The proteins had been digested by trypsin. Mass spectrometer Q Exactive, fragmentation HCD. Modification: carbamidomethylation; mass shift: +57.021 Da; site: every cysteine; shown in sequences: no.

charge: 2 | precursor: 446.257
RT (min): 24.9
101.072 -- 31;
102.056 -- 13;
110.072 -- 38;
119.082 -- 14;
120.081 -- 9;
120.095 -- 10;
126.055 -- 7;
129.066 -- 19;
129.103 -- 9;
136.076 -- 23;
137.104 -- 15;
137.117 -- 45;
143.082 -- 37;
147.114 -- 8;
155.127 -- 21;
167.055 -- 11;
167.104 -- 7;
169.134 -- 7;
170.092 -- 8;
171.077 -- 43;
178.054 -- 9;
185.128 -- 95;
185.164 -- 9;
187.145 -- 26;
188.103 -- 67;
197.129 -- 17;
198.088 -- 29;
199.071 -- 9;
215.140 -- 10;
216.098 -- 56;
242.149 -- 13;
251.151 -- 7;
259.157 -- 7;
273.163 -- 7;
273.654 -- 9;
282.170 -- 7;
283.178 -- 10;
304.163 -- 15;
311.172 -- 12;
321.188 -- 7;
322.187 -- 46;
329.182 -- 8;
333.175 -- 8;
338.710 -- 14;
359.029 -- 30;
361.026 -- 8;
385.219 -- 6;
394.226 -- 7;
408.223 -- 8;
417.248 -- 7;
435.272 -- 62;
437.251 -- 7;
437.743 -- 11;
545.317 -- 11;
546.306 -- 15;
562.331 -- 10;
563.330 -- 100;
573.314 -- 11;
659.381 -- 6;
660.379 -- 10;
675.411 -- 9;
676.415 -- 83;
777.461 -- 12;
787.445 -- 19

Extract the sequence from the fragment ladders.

For precursor m/z 446.257 and charge 2+: neutral mass 890.499 Da.

y ladder from the C-terminus, baseline water + proton = 19.018:
y1 185.128: +166.110 = R(+10.01)
y2 322.187: +137.059 = H
y3 435.272: +113.085 = L/I
y4 563.330: +128.058 = Q
y5 676.415: +113.085 = L/I
y6 777.461: +101.046 = T
Remaining mass between the last y ion and MH+: 114.05 = N

The b series goes from the N-terminus, and its starting value is a proton (1.007):
b2 216.098: +215.091 = a gap that could be N + T, or Q + S
b3 329.182: +113.084 = L/I

The match is NTLQLHR[Label:13C(6)15N(4)] (calculated mass 890.496 Da). The mass differences alone cannot distinguish L from I.

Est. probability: 99%
Fragment assignments: 185.128 is y1, 322.187 is y2, 435.272 is y3, 563.330 is y4, 282.170 is y4++, 676.415 is y5, 338.710 is y5++, 777.461 is y6, 216.098 is b2, 329.182 is b3, 545.317 is y4-H2O, 546.306 is y4-NH3, 273.654 is y4-NH3++, 659.381 is y5-NH3, 198.088 is b2-H2O, 199.071 is b2-NH3, 311.172 is b3-H2O, 188.103 is a2, 437.251 is precursor-H2O++, 437.743 is precursor-NH3++, 187.145 is int. TL-CO, 197.129 is int. TL-H2O, 215.140 is int. TL, 242.149 is int. LQ, 251.151 is int. LH, 101.072 is imm. Q, 110.072 is imm. H